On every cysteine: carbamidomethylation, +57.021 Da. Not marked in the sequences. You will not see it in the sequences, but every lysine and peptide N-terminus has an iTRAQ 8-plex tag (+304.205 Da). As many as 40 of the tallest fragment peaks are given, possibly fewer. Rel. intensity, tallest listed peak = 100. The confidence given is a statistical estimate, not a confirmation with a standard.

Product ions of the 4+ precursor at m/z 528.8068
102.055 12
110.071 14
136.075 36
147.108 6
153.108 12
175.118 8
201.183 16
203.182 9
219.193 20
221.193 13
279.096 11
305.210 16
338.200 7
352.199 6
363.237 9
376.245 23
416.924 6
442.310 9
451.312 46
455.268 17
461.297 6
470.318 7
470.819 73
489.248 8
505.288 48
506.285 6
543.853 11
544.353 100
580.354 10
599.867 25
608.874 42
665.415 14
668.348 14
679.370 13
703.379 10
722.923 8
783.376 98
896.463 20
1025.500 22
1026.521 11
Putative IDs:
1) AEYDLEFGKK | 0.99
PTMs: only the fixed ones; Molecular formula: C76[13C]21H154N21[15N]3O27; Calculated mass: 2111.2031 Da; Explained intensity: 75%; Observed mass: 2111.198 Da
Peak annotations: 451.312 y1; 442.310 y2++; 470.819 y3++; 544.353 y4++; 363.237 y4+++; 608.874 y5++; 665.415 y6++; 722.923 y7++; 376.245 b1; 505.288 b2; 668.348 b3; 783.376 b4; 896.463 b5; 1025.500 b6; 599.867 y5-H2O++; 279.096 internal YD; 102.055 imm. E; 136.075 imm. Y; 305.210 intact tag; 506.285 b2 iso1

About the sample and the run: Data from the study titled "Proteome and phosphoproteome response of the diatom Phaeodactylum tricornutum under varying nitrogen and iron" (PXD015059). Sample species: Phaeodactylum tricornutum. Conditions of this sample: material: cells; fraction: fraction 3. Acquisition instrument: LTQ Orbitrap Velos.